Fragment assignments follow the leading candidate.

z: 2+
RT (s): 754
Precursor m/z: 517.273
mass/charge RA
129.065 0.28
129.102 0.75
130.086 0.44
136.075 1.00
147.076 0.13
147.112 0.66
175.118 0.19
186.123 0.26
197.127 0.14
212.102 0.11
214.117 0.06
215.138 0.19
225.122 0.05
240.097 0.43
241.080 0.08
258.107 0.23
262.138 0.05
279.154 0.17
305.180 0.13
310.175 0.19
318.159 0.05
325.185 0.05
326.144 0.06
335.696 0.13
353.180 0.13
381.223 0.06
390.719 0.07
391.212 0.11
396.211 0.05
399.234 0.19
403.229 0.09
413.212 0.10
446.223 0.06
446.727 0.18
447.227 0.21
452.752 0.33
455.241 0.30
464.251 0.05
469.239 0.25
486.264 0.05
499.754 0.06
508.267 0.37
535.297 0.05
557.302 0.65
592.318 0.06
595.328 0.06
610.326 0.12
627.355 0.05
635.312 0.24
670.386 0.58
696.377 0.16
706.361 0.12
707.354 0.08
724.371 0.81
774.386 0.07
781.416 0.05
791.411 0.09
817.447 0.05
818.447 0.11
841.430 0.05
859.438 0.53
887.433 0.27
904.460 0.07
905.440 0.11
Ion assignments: y1 = 147.11, y2 = 310.18, y6 = 635.31, y6^2+ = 318.16, y7 = 791.41, y7^2+ = 396.21, y8^2+ = 452.75, b3 = 399.23, b6 = 610.33, b7 = 724.37, b8 = 887.43, y1-H2O = 129.10, y1-NH3 = 130.09, y7-NH3 = 774.39, b2-H2O = 225.12, b3-H2O = 381.22, b5-H2O = 535.30, b6-H2O = 592.32, b7-H2O = 706.36, a2 = 215.14, a7 = 696.38, a8 = 859.44, prec-H2O^2+ = 508.27, internal PGG = 212.10, internal PGGN = 326.14, imm(Y) = 136.08
Candidate sequences: {"EIRPGGNYK": "confident, 99%"}
Modifications: none; Calculated mass: 1032.5352 Da; Explained intensity: 55%; Backbone bonds with an ion: 6 of 8; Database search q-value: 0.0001; Protein: Titin (Ttn, A2ASS6); Organism: Mus musculus; Measured neutral mass: 1032.531 Da; Order not shown by the fragments: P4-G6

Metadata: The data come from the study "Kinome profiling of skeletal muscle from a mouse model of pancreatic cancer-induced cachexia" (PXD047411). The sample comes from Mus musculus. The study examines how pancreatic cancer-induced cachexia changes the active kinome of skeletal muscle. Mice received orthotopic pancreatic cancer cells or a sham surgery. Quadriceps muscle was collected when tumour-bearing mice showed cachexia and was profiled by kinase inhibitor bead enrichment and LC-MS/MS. Quadriceps lysate (1 mg protein) enriched on multiplexed kinase inhibitor beads, then reduced, alkylated and digested with trypsin; C18 cleanup; nanoLC C18 120-min gradient; Orbitrap data-dependent acquisition with HCD. Experimental condition: strain: C57BL/6J; material: quadriceps muscle; extract: multiplexed kinase inhibitor bead enrichment. The protein sample was treated with trypsin for digestion. Instrument used: Q Exactive HF. Fragmentation used: HCD.